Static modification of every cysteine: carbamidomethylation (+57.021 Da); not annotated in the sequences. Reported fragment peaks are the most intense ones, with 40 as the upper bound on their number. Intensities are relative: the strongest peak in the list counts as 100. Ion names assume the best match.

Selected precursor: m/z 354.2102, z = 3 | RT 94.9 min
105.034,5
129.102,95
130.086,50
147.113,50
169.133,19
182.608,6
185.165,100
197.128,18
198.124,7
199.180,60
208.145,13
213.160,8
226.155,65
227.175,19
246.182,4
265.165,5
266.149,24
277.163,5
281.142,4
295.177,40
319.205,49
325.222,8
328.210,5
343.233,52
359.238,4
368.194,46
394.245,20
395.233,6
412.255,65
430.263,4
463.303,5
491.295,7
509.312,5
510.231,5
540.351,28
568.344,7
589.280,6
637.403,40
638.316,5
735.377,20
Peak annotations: 147.113 y1 | 246.182 y2 | 343.233 y3 | 510.231 y4 | 735.377 y6 | 368.194 y6(2+) | 227.175 b2 | 129.102 y1-H2O | 130.086 y1-NH3 | 325.222 y3-H2O | 412.255 y4-H3PO4 | 540.351 y5-H3PO4 | 637.403 y6-H3PO4 | 319.205 y6-H3PO4(2+) | 359.238 b7-H3PO4(2+) | 199.180 a2 | 169.133 int(VP-CO) | 185.165 int(LV-CO) | 197.128 int(VP) | 213.160 int(LV) | 226.155 int(PK)
Top candidate: ILVPKS(ph)PVK, confident, 99%
Calculated monoisotopic mass: 1059.6093 Da; Mass error: -0.5 ppm; Intensity explained: 82%; Cleavages seen: 6 of 8; Protein match: Chromodomain Y-like protein (CDYL, Q9Y232); Protein positions: 196-204; Organism: Homo sapiens; Neutral mass: 1059.609 Da; Order taken from the database: P4-K5

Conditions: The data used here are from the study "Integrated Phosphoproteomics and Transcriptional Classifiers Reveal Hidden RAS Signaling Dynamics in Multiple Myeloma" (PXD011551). Biological source: Homo sapiens. The sample: health: multiple myeloma; strain: MM.1S; extract: phosphopeptide enrichment (Fe3+-IMAC). The protease used was trypsin. These are HCD spectra acquired on Q Exactive Plus.